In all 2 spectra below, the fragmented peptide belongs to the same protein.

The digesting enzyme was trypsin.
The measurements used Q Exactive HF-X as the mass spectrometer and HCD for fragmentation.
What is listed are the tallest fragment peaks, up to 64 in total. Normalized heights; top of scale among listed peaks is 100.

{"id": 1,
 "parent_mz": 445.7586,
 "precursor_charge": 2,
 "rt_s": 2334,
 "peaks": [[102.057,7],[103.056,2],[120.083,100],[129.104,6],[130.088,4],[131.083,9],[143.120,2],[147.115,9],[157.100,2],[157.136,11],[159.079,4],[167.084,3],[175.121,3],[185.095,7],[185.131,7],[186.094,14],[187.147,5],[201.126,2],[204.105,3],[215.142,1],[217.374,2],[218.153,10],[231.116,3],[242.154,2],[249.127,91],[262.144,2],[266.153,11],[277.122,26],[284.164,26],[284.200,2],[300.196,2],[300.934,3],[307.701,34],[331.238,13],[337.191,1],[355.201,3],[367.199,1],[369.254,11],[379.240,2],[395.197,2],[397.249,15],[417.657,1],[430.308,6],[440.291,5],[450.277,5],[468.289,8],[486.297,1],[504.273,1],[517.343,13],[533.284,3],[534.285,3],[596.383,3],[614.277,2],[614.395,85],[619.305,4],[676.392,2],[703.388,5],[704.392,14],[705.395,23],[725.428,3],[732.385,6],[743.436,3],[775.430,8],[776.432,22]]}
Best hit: FEPSVIAK
Chance of being right: 0.99
Alternative assignments: none found
Interpreted peaks: imm E at 102.057, imm F at 120.083, y1-H2O at 129.104, y1-NH3 at 130.088, y1 at 147.115, internal PS-CO at 157.100, internal IA-CO at 157.136, internal PS-H2O at 167.084, internal PS at 185.095, internal IA at 185.131, y2-NH3 at 201.126, y2 at 218.153, a2 at 249.127, internal PSV-H2O at 266.153, b2 at 277.122, internal PSV at 284.164, internal VIA at 284.200, internal SVI at 300.196, y6++ at 307.701, y3 at 331.238, internal PSVI at 397.249, y4 at 430.308, internal PSVIA at 468.289, y5 at 517.343, y6-H2O at 596.383, y6 at 614.395, y7-H2O at 725.428, y7 at 743.436

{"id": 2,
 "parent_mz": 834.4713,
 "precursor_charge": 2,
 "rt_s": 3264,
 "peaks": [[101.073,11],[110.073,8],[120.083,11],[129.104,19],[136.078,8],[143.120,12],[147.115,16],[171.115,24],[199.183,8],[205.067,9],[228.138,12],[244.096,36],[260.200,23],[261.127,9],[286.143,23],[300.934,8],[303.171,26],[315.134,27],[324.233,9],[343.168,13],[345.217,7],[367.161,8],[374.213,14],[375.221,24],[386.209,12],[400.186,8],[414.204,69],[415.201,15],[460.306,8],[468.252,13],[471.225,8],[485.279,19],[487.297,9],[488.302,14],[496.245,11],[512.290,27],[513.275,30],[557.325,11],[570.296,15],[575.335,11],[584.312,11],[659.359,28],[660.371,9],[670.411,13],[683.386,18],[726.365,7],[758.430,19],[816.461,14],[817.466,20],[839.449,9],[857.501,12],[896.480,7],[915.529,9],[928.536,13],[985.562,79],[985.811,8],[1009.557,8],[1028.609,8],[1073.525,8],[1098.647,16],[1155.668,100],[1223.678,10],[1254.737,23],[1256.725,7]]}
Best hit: VADQVGIGAVVFHDLK
Chance of being right: 0.99
Alternative assignments: none found
Interpreted peaks: imm Q at 101.073, imm H at 110.073, imm F at 120.083, y1-H2O at 129.104, a2 at 143.120, y1 at 147.115, b2 at 171.115, internal QV at 228.138, internal DQ at 244.096, y2 at 260.200, b3 at 286.143, internal ADQ at 315.134, internal DQV at 343.168, a4 at 386.209, internal DQVG at 400.186, b4 at 414.204, a5 at 485.279, b5-NH3 at 496.245, y4 at 512.290, b5 at 513.275, b6 at 570.296, y5 at 659.359, y13-NH3++ at 683.386, y6 at 758.430, y7 at 857.501, y8 at 928.536, y9 at 985.562, y10 at 1098.647, y11 at 1155.668, y12 at 1254.737

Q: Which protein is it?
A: Arginine--tRNA ligase (argS, A0AAW8RDA5, Carnobacterium divergens).

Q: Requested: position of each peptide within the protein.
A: VADQVGIGAVVFHDLK (410-425), FEPSVIAK (502-509).

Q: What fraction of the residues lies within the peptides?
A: The sequence coverage is 24 of 563 residues, equal to 4%.